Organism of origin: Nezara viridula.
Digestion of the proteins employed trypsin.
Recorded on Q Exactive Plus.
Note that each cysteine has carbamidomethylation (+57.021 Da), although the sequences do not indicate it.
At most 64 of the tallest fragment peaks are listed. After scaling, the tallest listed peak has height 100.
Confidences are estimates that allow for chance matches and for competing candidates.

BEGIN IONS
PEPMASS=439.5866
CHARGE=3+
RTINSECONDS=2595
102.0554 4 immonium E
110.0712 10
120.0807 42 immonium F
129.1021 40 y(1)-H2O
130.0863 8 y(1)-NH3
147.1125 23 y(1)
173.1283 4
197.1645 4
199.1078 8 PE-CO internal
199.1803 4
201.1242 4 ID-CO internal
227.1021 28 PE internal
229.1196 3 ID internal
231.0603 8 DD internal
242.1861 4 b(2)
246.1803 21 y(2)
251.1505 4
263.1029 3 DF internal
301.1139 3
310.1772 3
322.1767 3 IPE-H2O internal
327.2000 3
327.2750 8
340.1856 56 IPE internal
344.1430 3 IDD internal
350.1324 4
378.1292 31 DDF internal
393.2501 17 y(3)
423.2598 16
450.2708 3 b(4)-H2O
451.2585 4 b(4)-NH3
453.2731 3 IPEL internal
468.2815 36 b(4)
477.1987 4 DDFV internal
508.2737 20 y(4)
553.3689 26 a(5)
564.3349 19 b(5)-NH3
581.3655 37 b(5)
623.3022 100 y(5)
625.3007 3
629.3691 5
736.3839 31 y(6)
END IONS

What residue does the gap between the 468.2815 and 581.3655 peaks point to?
The separation is 113.0840, consistent with leucine or isoleucine (L/I) at residue mass 113.0841.

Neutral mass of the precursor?
Take the m/z, subtract 1.00728, multiply what remains by 3, and you get 1315.738 Da.

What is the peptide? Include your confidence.
KIPELIDDFVK - 99%